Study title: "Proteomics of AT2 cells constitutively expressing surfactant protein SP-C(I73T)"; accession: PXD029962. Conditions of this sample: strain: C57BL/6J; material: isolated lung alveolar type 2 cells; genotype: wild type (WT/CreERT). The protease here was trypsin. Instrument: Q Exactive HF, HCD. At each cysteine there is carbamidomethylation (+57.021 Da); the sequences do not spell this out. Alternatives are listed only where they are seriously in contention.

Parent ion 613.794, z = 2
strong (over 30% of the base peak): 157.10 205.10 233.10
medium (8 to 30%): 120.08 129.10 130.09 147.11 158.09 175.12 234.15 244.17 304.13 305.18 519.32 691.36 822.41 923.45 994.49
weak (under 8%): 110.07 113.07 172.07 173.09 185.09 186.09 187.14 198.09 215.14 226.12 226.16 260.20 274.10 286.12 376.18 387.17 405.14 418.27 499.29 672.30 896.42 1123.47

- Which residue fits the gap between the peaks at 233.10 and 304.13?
  It works out to 71.03, which fits alanine (A) (residue mass 71.04).

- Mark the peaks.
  {"147.11": "y1 +K", "234.15": "y2 +S", "305.18": "y3 +A", "418.27": "y4 +L", "519.32": "y5 +T", "691.36": "y7 +GD", "822.41": "y8 +M", "923.45": "y9 +T", "994.49": "y10 +A", "233.10": "b2 +TM", "304.13": "b3 +A", "129.10": "y1-H2O", "130.09": "y1-NH3", "286.12": "b3-H2O", "387.17": "b4-H2O", "205.10": "a2", "173.09": "int(AT)", "187.14": "int(TL-CO)", "215.14": "int(TL)", "274.10": "int(GDT)", "405.14": "int(TMGD)"}

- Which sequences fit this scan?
  TMATMGDTLASK, probability 99%

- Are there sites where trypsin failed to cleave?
  Missed cleavages: none.

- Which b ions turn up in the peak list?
  b2 and b3.

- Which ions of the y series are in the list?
  y1, y2, y3, y4, y5, y7, y8, y9 and y10.